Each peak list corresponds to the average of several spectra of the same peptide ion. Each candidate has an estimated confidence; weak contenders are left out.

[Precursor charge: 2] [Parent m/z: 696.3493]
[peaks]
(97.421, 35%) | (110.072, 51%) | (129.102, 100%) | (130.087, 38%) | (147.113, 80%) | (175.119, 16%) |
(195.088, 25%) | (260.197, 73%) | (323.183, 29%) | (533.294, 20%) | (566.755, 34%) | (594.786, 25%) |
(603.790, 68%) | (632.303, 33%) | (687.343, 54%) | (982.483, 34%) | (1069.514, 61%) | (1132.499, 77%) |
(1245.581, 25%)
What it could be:
- KGHSSAQYSGEIK (secure)
Calculated mass: 1390.6841 Da | Bonds covered: 7 of 12 | Organism: Escherichia coli | Stretches of unproven order: S5-Y8, S9-E11
Annotated peaks: 110.072 (imm. H), 129.102 (y1-H2O+), 130.087 (y1-NH3+), 147.113 (y1+), 195.088 (internal GH), 260.197 (y2+), 323.183 (b3+), 533.294 (y5+), 566.755 (b11++), 594.786 (y11-H2O++), 603.790 (y11++), 632.303 (y12++), 687.343 (precursor-H2O++), 982.483 (y9+), 1069.514 (y10+), 1132.499 (b11+), 1245.581 (b12+)

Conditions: The sample originates from Escherichia coli. Precursors were fragmented using HCD.